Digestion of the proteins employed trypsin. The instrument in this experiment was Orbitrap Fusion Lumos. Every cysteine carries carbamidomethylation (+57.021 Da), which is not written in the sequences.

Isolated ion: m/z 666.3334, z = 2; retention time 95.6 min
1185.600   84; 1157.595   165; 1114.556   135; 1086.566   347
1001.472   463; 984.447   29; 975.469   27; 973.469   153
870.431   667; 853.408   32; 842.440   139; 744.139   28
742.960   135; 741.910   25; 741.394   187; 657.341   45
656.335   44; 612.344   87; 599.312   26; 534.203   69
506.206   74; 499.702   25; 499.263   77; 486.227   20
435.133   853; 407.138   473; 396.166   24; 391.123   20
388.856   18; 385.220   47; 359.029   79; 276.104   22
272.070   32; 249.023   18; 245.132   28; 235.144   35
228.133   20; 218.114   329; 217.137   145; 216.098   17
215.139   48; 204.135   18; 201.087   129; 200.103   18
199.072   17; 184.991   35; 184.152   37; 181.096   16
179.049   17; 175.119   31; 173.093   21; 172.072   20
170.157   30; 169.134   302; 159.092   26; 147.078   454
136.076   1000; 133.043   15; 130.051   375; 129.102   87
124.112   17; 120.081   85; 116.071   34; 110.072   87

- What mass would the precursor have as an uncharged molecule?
  1330.652 Da, from (m/z − 1.00728) × 2.

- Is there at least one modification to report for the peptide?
  No modification to report.

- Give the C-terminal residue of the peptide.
  Glutamine, written Q.

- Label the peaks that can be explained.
  147.08 = y1 +Q, 218.11 = y2 +A, 385.22 = b3 +RVE, 499.26 = b4 +N, 612.34 = b5 +L, 741.39 = b6 +E, 870.43 = b7 +E, 1001.47 = b8 +M, 1114.56 = b9 +L, 1185.60 = b10 +A, 130.05 = y1-NH3, 200.10 = y2-H2O, 201.09 = y2-NH3, 853.41 = b7-NH3, 984.45 = b8-NH3, 842.44 = a7, 1086.57 = a9, 1157.60 = a10

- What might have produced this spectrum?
  RVENLEEMLAQ
Estimated confidence: 0.99
Next best: none found

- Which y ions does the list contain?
  y1 and y2.